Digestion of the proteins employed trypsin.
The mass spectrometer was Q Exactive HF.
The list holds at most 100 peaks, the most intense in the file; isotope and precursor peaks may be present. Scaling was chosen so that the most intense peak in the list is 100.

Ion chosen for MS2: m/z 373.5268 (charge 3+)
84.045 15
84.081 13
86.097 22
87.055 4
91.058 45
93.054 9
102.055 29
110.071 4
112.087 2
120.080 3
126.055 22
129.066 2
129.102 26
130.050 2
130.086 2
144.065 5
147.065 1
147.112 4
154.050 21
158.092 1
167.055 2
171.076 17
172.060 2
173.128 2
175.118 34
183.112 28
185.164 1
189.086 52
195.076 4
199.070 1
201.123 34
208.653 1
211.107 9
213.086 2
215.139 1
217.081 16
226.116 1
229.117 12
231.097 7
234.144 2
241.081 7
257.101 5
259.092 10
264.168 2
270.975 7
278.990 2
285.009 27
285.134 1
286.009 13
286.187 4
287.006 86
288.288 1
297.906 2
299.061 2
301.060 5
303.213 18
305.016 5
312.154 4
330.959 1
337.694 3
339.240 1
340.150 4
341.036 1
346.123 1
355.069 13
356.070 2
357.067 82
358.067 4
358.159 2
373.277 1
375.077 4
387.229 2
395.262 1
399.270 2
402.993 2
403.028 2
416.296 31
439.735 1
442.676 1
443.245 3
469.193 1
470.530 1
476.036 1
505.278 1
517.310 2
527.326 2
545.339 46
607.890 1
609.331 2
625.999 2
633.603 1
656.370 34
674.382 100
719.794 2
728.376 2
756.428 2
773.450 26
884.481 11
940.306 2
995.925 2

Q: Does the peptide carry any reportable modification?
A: No, there is none to report.

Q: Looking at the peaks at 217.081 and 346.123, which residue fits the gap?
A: The gap comes to 129.042. The residue that fits is glutamate (E), residue mass 129.043.

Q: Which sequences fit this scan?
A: SEEVEELKR - 99%

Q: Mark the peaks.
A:
84.045  imm E-H2O
84.081  imm K-NH3
86.097  imm L/I
102.055  imm E
112.087  imm R-NH3
158.092  y1-NH3
175.118  y1
189.086  a2
199.070  b2-H2O
208.653  y3++
217.081  b2
264.168  y4-H2O++
286.187  y2-NH3
303.213  y2
337.694  y5++
340.150  internal EEV-H2O
346.123  b3
358.159  internal EEV
387.229  y6++
399.270  y3-NH3
416.296  y3
527.326  y4-H2O
545.339  y4
656.370  y5-H2O
674.382  y5
756.428  y6-NH3
773.450  y6
884.481  y7-H2O

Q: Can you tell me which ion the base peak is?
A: m/z 674.382 represents y5, namely the last 5 residues (EELKR), charge 1+.